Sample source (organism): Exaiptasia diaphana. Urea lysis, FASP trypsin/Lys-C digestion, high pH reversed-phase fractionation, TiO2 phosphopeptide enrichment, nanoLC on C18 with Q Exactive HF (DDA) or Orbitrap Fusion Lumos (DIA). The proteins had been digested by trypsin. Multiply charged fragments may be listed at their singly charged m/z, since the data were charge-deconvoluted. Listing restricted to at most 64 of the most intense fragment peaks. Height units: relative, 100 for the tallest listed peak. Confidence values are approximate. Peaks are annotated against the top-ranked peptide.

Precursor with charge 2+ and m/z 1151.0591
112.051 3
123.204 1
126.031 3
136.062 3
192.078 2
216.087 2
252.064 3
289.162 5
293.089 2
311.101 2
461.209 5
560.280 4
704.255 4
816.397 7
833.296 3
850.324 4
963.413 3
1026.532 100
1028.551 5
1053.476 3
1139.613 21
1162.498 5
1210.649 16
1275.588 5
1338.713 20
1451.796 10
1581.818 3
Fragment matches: {"289.162": "y2 +NR", "461.209": "y4 +GD", "560.280": "y5 +V", "816.397": "y8 +GAQ", "1026.532": "y10 +PL", "1139.613": "y11 +L", "1210.649": "y12 +A", "1338.713": "y13 +Q", "1451.796": "y14 +I", "850.324": "b7", "963.413": "b8 +I", "1162.498": "b10 +QA", "1275.588": "b11 +L", "704.255": "b6-NH3", "833.296": "b7-NH3"}
Best candidate: FDTDNQEIQALPLGAQVGDNR
How sure: 90%
Formula: C97H153N29O36
Mass error: +0.1 ppm
Matched intensity: 87%
Bond coverage: 9 of 20
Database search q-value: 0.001
Protein match: Dystroglycan 1 (A0A913WY11)
Protein positions: 1049-1069
Species: Exaiptasia diaphana
Residues the ladder does not order: F1-E7, P12-L13, G14-Q16, G18-D19, N20-R21